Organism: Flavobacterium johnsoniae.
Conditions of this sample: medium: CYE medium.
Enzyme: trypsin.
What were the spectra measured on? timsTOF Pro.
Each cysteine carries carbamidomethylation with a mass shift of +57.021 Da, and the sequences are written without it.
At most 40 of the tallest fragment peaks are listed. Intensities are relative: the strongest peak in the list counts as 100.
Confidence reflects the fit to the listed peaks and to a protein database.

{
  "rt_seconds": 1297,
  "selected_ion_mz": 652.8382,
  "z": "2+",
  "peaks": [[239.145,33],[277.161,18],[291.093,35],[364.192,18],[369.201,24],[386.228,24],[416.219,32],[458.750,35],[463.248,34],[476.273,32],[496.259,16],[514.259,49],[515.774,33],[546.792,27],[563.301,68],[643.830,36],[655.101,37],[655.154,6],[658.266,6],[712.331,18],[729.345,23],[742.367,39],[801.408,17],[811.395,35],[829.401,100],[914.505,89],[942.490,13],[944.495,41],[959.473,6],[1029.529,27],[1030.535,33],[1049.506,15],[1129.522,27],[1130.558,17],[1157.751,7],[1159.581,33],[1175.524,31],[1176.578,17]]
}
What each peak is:
* 476.273 = y4
* 563.301 = y5
* 1049.506 = y9
* 514.259 = b4
* 742.367 = b6
* 829.401 = b7
* 942.490 = b8
* 1029.529 = b9
* 496.259 = b4-18
* 811.395 = b7-18
* 801.408 = a7
* 643.830 = prec-18^2+
* 1030.535 = b9 M+1
Leading candidate: VREEIDSLSEK (prob. 99%)
Modified residues: none
Molecular formula: C54H93N15O22
Monoisotopic mass: 1303.6620 Da
Precursor error: -0.1 ppm
Explained intensity: 42%
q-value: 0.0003
Protein: Phage shock protein C (PspC) family protein (SAMN05444388_103178, A0A1M5KR65)